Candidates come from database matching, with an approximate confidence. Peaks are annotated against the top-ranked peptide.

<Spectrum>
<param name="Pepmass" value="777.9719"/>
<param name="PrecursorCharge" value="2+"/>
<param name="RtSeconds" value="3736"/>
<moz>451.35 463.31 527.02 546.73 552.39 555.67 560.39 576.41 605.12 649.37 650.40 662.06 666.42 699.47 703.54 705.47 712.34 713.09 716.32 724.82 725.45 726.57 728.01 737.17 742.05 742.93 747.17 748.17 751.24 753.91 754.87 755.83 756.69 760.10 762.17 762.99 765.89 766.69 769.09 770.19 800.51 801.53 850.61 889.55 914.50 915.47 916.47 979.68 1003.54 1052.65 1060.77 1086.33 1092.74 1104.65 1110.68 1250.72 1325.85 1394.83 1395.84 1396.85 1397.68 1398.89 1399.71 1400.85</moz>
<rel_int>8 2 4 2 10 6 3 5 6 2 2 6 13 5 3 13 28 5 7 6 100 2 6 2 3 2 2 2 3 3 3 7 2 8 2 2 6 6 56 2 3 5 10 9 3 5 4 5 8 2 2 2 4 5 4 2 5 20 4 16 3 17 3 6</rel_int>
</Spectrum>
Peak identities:
y1: 451.35
y2: 552.39
y3: 666.42
y5: 850.61
y6: 979.68
y7: 1092.74
b2: 463.31
b3: 576.41
b4: 705.47
b6: 889.55
b7: 1003.54
b8: 1104.65
y3-NH3: 649.37
prec-H2O++: 769.09
ID: (+304.21)-GTLEALNTK(+304.21)
Match probability: 0.98
Other candidates: -
Mods: a TMTpro tag on the N-terminus and a TMTpro tag on K9; Mass error: +1.2 ppm; Explained intensity: 30%; Cleavages seen: 6 of 8; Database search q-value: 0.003; From protein: Protein 4.1 homolog (cora, Q9V8R9)

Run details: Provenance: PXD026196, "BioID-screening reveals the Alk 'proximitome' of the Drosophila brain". Species sampled: Drosophila melanogaster. Experimental condition: material: larval brain; extract: streptavidin pull-down of biotinylated proteins. enzyme=trypsin. Fragment spectra were generated by CID and measured on Orbitrap Fusion Lumos. MS2 resolution: low (0.5 m/z tolerance).